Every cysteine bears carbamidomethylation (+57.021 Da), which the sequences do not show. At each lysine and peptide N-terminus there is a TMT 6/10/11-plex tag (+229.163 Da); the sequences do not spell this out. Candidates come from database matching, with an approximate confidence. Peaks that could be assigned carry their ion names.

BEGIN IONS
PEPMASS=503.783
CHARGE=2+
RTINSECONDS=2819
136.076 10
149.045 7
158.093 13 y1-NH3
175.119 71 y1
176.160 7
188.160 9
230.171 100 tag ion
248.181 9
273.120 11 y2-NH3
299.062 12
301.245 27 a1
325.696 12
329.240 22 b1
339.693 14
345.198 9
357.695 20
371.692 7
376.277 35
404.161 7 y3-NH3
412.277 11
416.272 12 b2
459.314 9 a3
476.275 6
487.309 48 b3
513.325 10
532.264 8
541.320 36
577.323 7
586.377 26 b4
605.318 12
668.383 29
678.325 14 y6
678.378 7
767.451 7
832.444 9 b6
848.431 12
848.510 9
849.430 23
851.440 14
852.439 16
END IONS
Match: VSAVMDR
Conf.: 98%
Molecular formula: C39[13C]4H76N11[15N]O13S; Theoretical neutral mass: 1005.5480 Da; Matched intensity: 51%; Backbone bonds with an ion: 5 of 6; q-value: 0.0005; Order not shown by the fragments: M5-D6

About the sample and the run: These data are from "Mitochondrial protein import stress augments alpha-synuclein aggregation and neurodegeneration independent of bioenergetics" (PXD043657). Taxonomy: Mus musculus. Sample details: material: spinal cord, Triton X-100 insoluble fraction; extract: 0.5% Triton X-100 insoluble fraction. Digestion of the proteins employed trypsin. What were the spectra measured on? Orbitrap Fusion Lumos.